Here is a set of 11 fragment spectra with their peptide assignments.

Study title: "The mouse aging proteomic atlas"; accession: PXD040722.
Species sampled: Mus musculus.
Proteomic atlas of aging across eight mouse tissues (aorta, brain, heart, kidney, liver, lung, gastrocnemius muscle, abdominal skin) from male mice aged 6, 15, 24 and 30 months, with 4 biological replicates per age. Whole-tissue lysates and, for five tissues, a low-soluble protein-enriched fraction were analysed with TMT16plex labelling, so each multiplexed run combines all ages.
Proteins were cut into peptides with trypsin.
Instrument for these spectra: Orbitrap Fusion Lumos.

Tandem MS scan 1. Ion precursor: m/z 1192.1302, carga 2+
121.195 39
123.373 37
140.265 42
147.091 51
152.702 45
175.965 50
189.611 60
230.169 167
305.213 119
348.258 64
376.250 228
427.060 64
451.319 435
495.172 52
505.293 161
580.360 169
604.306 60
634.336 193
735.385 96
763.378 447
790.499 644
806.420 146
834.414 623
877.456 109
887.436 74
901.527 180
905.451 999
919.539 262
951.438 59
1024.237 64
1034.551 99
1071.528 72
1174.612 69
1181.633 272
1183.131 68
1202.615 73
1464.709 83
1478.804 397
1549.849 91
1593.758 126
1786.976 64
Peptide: (tmtpro)-AEEEAAPSIFDEPLEK(tmtpro)
Confidence: high
Mass error: +0.3 ppm
Share of listed intensity explained: 86%
Cleavages seen: 11 of 15
Assignments: 451.32 = y1, 580.36 = y2, 790.50 = y4, 919.54 = y5, 1181.63 = y7, 1478.80 = y10, 1549.85 = y11, 376.25 = b1, 505.29 = b2, 634.34 = b3, 763.38 = b4, 834.41 = b5, 905.45 = b6, 1202.62 = b9, 1464.71 = b11, 1593.76 = b12, 901.53 = y5-H2O, 887.44 = b6-H2O, 1071.53 = b8-H2O, 348.26 = a1, 735.39 = a4, 806.42 = a5, 877.46 = a6, 1183.13 = precursor-H2O++, 305.21 = cleaved tag

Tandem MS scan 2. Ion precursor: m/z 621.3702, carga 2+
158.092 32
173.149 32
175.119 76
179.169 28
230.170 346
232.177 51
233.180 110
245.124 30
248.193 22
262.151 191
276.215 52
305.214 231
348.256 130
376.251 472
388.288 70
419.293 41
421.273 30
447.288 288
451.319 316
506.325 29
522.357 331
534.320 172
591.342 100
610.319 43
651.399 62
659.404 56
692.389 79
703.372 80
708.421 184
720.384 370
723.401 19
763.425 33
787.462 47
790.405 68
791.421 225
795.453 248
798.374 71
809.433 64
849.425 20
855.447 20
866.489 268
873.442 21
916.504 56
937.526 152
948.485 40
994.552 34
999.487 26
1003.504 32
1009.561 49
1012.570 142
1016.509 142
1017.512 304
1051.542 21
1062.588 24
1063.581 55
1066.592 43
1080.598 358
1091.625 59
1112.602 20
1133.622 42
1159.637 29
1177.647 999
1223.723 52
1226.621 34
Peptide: (tmtpro)-AASGEAK(tmtpro)
Confidence: fairly high
Mass error: -1.1 ppm
Share of listed intensity explained: 45%
Cleavages seen: 6 of 6
Assignments: 451.32 = y1, 522.36 = y2, 651.40 = y3, 708.42 = y4, 795.45 = y5, 866.49 = y6, 376.25 = b1, 447.29 = b2, 534.32 = b3, 591.34 = b4, 720.38 = b5, 791.42 = b6, 348.26 = a1, 419.29 = a2, 506.33 = a3, 692.39 = a5, 763.43 = a6, 305.21 = cleaved tag

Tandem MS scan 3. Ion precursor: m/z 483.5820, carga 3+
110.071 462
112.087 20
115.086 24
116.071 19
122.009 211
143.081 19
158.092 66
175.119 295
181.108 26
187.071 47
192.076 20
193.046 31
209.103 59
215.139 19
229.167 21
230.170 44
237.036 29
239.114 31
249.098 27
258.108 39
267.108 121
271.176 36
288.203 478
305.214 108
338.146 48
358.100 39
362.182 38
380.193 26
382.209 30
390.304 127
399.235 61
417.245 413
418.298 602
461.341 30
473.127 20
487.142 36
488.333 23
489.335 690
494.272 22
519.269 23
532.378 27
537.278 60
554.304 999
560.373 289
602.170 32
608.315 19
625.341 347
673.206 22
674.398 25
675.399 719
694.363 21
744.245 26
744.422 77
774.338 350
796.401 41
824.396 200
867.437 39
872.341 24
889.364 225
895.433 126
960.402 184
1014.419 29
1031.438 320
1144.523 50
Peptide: [+304.2071]-LAADC[+45.9877]AHELR
Confidence: fairly high
Assignments: 175.12 = y1, 288.20 = y2, 417.25 = y3, 554.30 = y4, 625.34 = y5, 774.34 = y6, 889.36 = y7, 960.40 = y8, 1031.44 = y9, 418.30 = b1, 489.34 = b2, 560.37 = b3, 675.40 = b4, 824.40 = b5, 895.43 = b6, 158.09 = y1-NH3, 271.18 = y2-NH3, 399.24 = y3-H2O, 537.28 = y4-NH3, 608.32 = y5-NH3, 872.34 = y7-NH3, 1014.42 = y9-NH3, 390.30 = a1, 461.34 = a2, 532.38 = a3, 796.40 = a5, 867.44 = a6, 115.09 = internal AA-CO, 143.08 = internal AA, 181.11 = internal AH-CO, 187.07 = internal AD, 209.10 = internal AH, 239.11 = internal HE-CO, 249.10 = internal HE-H2O, 258.11 = internal AAD, 267.11 = internal HE, 338.15 = internal AHE, 358.10 = internal C[+45.9877]AH, 362.18 = internal HEL-H2O, 380.19 = internal HEL, 473.13 = internal DC[+45.9877]AH, 487.14 = internal C[+45.9877]AHE, 110.07 = Imm-H, 112.09 = Imm-R-NH3, 305.21 = cleaved tag

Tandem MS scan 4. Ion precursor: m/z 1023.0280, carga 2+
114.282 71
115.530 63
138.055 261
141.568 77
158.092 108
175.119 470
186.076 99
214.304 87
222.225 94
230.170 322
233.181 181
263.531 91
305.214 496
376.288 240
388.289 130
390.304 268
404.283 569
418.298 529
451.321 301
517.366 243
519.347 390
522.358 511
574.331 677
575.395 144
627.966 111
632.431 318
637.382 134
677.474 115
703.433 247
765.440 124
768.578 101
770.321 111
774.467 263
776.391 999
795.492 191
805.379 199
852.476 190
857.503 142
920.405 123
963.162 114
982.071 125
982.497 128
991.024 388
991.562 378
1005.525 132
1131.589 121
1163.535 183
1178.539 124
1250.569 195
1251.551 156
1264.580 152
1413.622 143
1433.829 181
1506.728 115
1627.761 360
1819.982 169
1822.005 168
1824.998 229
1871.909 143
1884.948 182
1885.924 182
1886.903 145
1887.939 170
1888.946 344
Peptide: (tmtpro)-ITLYSSQGDSDALQSR
Confidence: high
Mass error: +0.8 ppm
Share of listed intensity explained: 38%
Cleavages seen: 8 of 15
Assignments: 175.12 = y1, 574.33 = y5, 776.39 = y7, 1163.54 = y11, 1250.57 = y12, 1413.62 = y13, 1627.76 = y15, 418.30 = b1, 519.35 = b2, 632.43 = b3, 795.49 = b4, 158.09 = y1-NH3, 805.38 = y15-H2O++, 390.30 = a1, 305.21 = cleaved tag

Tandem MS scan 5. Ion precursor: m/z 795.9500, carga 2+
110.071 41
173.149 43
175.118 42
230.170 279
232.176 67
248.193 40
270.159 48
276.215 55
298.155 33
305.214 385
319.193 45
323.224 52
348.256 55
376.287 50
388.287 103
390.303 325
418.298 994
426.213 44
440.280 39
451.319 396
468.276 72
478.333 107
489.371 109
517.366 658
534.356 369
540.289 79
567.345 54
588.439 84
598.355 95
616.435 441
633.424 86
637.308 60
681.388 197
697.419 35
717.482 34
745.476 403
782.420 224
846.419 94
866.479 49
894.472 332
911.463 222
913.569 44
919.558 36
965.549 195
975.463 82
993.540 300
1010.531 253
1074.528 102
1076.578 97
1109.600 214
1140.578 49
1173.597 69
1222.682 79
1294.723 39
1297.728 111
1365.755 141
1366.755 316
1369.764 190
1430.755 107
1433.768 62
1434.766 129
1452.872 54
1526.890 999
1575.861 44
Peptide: [+304.2071]-LVVEC[+45.9877]VM[+15.9949]K[+304.2071]
Confidence: fairly high
Assignments: 451.32 = y1, 598.36 = y2, 697.42 = y3, 846.42 = y4, 975.46 = y5, 1074.53 = y6, 1173.60 = y7, 418.30 = b1, 517.37 = b2, 616.44 = b3, 745.48 = b4, 894.47 = b5, 993.54 = b6, 1140.58 = b7, 534.36 = y2-CH4SO, 633.42 = y3-CH4SO, 782.42 = y4-CH4SO, 911.46 = y5-CH4SO, 1010.53 = y6-CH4SO, 1109.60 = y7-CH4SO, 1076.58 = b7-CH4SO, 390.30 = a1, 489.37 = a2, 588.44 = a3, 717.48 = a4, 866.48 = a5, 965.55 = a6, 305.21 = cleaved tag

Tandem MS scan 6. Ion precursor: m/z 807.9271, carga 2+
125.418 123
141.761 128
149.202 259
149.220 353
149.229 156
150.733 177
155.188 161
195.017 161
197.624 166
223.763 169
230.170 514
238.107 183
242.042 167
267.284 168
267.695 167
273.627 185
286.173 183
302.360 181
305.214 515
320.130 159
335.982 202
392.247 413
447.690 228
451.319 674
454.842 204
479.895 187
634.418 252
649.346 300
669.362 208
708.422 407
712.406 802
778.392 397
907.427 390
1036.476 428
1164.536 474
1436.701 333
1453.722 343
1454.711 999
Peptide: (tmtpro)-SQEEEEQK(tmtpro)
Confidence: high
Mass error: +0.2 ppm
Share of listed intensity explained: 35%
Cleavages seen: 6 of 7
Assignments: 451.32 = y1, 708.42 = y3, 392.25 = b1, 649.35 = b3, 778.39 = b4, 907.43 = b5, 1036.48 = b6, 1164.54 = b7, 305.21 = cleaved tag

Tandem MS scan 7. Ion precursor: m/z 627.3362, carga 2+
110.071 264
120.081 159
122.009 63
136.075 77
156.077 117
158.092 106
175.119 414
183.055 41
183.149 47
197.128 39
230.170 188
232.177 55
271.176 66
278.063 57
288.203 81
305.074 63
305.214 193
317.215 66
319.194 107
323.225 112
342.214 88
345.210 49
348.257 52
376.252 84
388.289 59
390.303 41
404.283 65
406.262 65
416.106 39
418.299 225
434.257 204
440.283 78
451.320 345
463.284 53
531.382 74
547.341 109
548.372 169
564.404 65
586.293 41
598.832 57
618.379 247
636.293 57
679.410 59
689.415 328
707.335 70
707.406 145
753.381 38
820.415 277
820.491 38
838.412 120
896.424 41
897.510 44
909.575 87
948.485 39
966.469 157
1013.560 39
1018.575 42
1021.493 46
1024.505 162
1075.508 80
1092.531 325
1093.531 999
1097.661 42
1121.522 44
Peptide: [+304.2071]-ELAAC[+45.9877]QLR
Confidence: fairly high
Assignments: 175.12 = y1, 288.20 = y2, 636.29 = y5, 707.34 = y6, 820.42 = y7, 434.26 = b1, 547.34 = b2, 618.38 = b3, 689.42 = b4, 838.41 = b5, 966.47 = b6, 158.09 = y1-NH3, 271.18 = y2-NH3, 406.26 = a1, 305.21 = cleaved tag

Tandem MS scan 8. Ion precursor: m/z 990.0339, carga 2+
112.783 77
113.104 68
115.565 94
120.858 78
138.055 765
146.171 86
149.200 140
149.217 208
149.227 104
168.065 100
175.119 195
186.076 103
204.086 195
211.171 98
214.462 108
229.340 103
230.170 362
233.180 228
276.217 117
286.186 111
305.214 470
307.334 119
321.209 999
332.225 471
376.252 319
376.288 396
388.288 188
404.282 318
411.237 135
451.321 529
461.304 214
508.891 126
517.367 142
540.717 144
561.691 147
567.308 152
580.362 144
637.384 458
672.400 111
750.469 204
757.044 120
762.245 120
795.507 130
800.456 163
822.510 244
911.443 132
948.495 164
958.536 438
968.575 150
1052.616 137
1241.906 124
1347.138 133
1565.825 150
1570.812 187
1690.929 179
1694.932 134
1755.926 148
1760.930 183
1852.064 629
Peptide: (tmtpro)-VGM(ox)QQM(ox)FALGEK(tmtpro)
Confidence: high
Mass error: +1.0 ppm
Share of listed intensity explained: 25%
Cleavages seen: 7 of 11
Assignments: 451.32 = y1, 580.36 = y2, 637.38 = y3, 750.47 = y4, 968.58 = y6, 404.28 = b1, 461.30 = b2, 672.40 = b4-CH4SO, 800.46 = b5-CH4SO, 376.29 = a1, 305.21 = cleaved tag

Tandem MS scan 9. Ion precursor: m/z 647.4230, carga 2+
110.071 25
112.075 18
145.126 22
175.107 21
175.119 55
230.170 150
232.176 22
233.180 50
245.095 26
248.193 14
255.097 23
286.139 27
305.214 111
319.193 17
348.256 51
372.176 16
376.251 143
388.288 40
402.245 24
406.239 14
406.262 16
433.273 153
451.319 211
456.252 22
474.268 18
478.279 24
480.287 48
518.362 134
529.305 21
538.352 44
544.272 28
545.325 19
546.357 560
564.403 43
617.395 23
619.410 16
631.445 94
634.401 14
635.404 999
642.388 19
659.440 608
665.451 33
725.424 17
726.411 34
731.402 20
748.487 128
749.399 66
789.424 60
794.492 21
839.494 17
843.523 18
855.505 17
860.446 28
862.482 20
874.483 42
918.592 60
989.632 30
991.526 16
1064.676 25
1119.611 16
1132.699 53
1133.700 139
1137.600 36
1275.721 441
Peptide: (tmtpro)-AGLIPSK(tmtpro)
Confidence: high
Mass error: +0.1 ppm
Share of listed intensity explained: 63%
Cleavages seen: 6 of 6
Assignments: 451.32 = y1, 538.35 = y2, 635.40 = y3, 748.49 = y4, 918.59 = y6, 376.25 = b1, 433.27 = b2, 546.36 = b3, 659.44 = b4, 843.52 = b6, 617.40 = y3-H2O, 348.26 = a1, 518.36 = a3, 631.45 = a4, 305.21 = cleaved tag

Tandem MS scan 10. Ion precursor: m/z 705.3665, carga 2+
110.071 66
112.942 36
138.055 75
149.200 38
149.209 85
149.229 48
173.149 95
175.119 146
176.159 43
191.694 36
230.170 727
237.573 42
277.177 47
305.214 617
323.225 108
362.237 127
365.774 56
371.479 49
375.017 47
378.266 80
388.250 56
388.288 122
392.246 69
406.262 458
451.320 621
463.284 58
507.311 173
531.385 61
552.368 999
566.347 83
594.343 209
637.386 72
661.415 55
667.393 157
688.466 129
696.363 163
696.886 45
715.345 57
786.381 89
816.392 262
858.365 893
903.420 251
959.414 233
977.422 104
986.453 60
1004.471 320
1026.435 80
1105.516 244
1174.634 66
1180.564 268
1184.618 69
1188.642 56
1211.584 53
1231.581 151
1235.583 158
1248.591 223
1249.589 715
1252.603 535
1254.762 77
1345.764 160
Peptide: [+304.2071]-TTSC[+45.9877]DTK[+304.2071]
Confidence: fairly high
Assignments: 451.32 = y1, 552.37 = y2, 667.39 = y3, 816.39 = y4, 903.42 = y5, 1004.47 = y6, 406.26 = b1, 507.31 = b2, 594.34 = b3, 858.37 = b5, 959.41 = b6, 986.45 = y6-H2O, 378.27 = a1, 566.35 = a3, 696.36 = precursor-H2O++, 305.21 = cleaved tag

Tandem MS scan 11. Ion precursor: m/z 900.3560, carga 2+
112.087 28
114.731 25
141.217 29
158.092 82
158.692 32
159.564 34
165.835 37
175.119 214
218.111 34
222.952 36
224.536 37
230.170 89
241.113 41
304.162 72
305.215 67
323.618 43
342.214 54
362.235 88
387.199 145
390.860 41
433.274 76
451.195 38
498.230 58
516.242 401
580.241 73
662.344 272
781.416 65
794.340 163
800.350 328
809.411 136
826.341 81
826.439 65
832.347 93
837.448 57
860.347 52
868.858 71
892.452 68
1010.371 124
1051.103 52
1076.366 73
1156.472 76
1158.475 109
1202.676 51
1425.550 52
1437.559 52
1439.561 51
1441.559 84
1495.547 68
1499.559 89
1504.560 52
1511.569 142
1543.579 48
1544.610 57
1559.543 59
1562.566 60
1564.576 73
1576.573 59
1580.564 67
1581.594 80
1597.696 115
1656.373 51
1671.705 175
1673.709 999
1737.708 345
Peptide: [+304.2071]-GANDFM[+15.9949]C[+45.9877]DEM[+15.9949]ER
Confidence: fairly high
Assignments: 175.12 = y1, 304.16 = y2, 451.20 = y3, 580.24 = y4, 362.24 = b1, 433.27 = b2, 662.34 = b4, 809.41 = b5, 158.09 = y1-NH3, 387.20 = y3-CH4SO, 516.24 = y4-CH4SO, 892.45 = b6-CH4SO, 1156.47 = b8-CH4SO, 781.42 = a5, 112.09 = Imm-R-NH3, 305.22 = cleaved tag